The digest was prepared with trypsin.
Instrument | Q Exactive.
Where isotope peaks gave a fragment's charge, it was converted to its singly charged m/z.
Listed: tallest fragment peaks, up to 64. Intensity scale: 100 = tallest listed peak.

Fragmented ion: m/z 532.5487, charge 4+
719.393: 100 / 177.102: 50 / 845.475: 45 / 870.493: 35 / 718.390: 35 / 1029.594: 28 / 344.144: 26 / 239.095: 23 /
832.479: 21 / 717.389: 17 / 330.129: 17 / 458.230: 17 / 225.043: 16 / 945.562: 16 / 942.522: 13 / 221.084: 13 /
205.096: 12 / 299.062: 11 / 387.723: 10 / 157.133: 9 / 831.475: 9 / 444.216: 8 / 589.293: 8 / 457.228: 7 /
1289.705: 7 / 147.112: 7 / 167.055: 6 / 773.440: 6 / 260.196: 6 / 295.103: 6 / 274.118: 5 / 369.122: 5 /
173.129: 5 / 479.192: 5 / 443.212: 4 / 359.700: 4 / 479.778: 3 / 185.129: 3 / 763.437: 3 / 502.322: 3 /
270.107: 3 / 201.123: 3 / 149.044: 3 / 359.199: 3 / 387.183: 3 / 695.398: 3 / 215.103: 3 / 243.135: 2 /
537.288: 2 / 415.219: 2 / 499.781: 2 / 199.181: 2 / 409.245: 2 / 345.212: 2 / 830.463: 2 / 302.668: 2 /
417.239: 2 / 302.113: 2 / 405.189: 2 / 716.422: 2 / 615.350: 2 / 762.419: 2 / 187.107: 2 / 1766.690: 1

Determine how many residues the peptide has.
21 residues long.

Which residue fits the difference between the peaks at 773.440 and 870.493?
gap=97.053; residue=proline (P); residue mass=97.053

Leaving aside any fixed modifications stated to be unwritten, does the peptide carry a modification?
Negative.

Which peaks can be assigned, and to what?
ion	m/z
y1	147.11
y2	260.20
y4	502.32
y6	716.42
y7	773.44
y8	870.49
b2	185.13
b10^2	479.78
b11	1029.59
a2	157.13
internal-PGD	270.11
internal-DVLE	457.23

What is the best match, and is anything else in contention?
ALPGVRGHIGAPMPGDVLELK
Confidence: confident

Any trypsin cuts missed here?
The chain stayed uncut after R6, which makes 1.

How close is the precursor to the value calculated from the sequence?
Calculated m/z: 532.5490; error: -0.6 ppm.

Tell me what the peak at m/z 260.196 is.
Peak at m/z 260.196, assigned y2: the last 2 residues (LK), charge 1+.

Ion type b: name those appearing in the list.
b2, b10 and b11.